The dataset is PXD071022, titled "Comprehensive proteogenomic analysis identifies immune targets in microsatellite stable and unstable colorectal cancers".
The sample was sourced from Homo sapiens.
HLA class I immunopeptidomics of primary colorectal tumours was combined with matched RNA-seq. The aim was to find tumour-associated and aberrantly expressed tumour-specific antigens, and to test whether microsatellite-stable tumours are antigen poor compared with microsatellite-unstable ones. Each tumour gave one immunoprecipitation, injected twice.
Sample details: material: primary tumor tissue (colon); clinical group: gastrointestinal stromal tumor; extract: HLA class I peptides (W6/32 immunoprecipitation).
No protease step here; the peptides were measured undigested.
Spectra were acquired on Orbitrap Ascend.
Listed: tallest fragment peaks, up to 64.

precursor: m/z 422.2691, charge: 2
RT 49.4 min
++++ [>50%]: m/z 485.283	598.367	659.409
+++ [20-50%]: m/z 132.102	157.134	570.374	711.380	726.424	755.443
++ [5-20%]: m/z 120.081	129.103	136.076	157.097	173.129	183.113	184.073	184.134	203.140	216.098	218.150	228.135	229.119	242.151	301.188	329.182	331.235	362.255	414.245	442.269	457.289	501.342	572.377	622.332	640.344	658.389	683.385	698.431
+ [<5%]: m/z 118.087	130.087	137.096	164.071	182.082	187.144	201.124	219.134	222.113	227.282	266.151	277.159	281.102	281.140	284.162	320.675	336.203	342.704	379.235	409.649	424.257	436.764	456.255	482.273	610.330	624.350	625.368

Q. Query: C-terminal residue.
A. L/I = leucine or isoleucine.

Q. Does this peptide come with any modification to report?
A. None to report.

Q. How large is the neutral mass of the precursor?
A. 842.524 Da, calculated as (m/z − 1.00728) × 2.

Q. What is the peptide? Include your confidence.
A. LAGSLAKAL
Posterior probability: 90%
Other contenders: LSQIAKAL - 5%

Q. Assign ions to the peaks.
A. 132.102 -> y1, 157.134 -> a2, 203.140 -> y2, 216.098 -> int(AGS), 242.151 -> b3, 301.188 -> a4, 329.182 -> b4, 331.235 -> y3, 424.257 -> b5-H2O, 442.269 -> b5, 659.409 -> y7

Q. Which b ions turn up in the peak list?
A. b3, b4 and b5.

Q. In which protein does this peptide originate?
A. General transcription factor IIH subunit 3 (GTF2H3, Q13889), residues 133 to 141.

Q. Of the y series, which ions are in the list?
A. y1, y2, y3 and y7.